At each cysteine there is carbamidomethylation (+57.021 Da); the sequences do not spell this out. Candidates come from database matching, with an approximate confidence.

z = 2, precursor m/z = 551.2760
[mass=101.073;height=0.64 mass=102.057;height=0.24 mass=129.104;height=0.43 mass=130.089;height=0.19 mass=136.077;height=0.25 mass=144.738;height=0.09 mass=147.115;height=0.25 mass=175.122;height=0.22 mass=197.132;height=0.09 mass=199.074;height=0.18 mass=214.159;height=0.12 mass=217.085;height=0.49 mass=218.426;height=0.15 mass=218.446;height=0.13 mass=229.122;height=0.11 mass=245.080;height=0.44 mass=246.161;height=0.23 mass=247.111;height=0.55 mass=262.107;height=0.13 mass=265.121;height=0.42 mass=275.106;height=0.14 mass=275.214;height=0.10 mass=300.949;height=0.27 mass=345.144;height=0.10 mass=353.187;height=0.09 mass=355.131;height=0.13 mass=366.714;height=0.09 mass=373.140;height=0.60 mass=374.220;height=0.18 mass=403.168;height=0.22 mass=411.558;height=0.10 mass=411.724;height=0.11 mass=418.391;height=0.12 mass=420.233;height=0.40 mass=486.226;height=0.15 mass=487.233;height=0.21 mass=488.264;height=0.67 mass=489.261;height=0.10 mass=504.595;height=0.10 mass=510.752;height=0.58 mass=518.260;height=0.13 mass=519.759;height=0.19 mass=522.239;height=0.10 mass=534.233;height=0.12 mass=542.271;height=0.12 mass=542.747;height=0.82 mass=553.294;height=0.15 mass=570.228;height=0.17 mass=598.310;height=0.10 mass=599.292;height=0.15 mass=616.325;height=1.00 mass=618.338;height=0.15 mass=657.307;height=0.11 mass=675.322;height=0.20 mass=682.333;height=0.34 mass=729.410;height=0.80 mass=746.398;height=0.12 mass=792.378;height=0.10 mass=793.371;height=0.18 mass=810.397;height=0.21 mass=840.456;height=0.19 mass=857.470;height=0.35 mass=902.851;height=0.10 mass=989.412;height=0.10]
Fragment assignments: 616.33 is y5 | 729.41 is y6 | 488.26 is y4 | 101.07 is immonium Q | 373.14 is b3 | 217.09 is a2 | 245.08 is b2 | 857.47 is y7 | 102.06 is immonium E | 246.16 is y2 | 175.12 is y1 | 374.22 is y3 | 599.29 is y5-NH3 | 486.23 is b4 | 355.13 is b3-H2O | 542.27 is prec-H2O^2+ | 345.14 is a3
Leading candidate: N[Deamidated]EQLQNQAR - 0.98
Precursor mass error: +14.9 ppm
Explained intensity: 41%
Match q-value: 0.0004
Protein match: NlpC/P60 family protein (RAK27_06755, A0AAW9JUT5)
Taxon: Carnobacterium maltaromaticum

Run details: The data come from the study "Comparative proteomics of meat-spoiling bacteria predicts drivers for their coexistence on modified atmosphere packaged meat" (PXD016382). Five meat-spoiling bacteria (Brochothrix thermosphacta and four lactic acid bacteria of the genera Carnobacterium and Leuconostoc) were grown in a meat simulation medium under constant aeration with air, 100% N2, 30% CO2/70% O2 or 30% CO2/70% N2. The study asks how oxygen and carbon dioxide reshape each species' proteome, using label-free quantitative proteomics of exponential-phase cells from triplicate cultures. The sample: material: bacterial cells; medium: meat simulation medium; time: exponential growth phase. The peptides result from digestion with trypsin. Fragmentation was carried out by HCD, with Q Exactive HF-X as the instrument.